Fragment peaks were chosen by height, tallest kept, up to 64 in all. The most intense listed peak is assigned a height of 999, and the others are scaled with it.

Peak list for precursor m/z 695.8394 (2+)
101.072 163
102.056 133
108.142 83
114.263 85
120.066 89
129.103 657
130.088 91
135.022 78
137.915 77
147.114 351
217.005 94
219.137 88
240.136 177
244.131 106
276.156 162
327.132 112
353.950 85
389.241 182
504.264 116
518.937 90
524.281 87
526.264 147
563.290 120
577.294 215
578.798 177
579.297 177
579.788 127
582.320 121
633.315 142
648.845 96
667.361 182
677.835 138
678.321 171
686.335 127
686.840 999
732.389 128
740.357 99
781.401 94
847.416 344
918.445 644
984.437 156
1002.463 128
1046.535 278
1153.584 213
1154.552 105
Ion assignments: 147.114: y1 +K, 276.156: y2 +E, 389.241: y3 +L, 504.264: y4 +D, 633.315: y5 +E, 732.389: y6 +V, 847.416: y7 +D, 918.445: y8 +A, 1046.535: y9 +K, 129.103: y1-H2O, 130.088: y1-NH3, 578.798: y10-H2O++, 579.297: y10-NH3++, 327.132: b3-H2O, 526.264: b5-H2O, 740.357: b7-H2O, 984.437: b9-H2O, 102.056: a1, 686.840: p-H2O++, 101.072: Q immonium
Proposed peptide: ESQKADVEDLEK
Est. probability: 99%
Mods: none | Chemical formula: C57H95N15O25 | Calculated monoisotopic mass: 1389.6624 Da | Precursor mass error: +1.4 ppm | Cleavages seen: 9 of 11 | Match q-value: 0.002 | From protein: Cell fate regulator YlbF, YheA/YmcA/DUF963 family (Controls sporulation, competence, biofilm development) (SAMN02745219_00453, A0A1M6BMU0) | Residues: 62-73 | Termini: one end was not made by the enzyme | Order not fixed by the main ion series: E1-Q3

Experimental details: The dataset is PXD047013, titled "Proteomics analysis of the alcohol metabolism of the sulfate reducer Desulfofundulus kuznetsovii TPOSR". Origin (species): Desulfofundulus sp. TPOSR. Recorded for this sample: strain: TPOSR (DSM 110707); genome: GCF_011393055.1; material: cells; treatment: methanol (20 mM) as electron donor; time: mid-exponential phase. The sample was digested using trypsin. The instrument was Orbitrap Exploris 480, and the fragmentation method was HCD.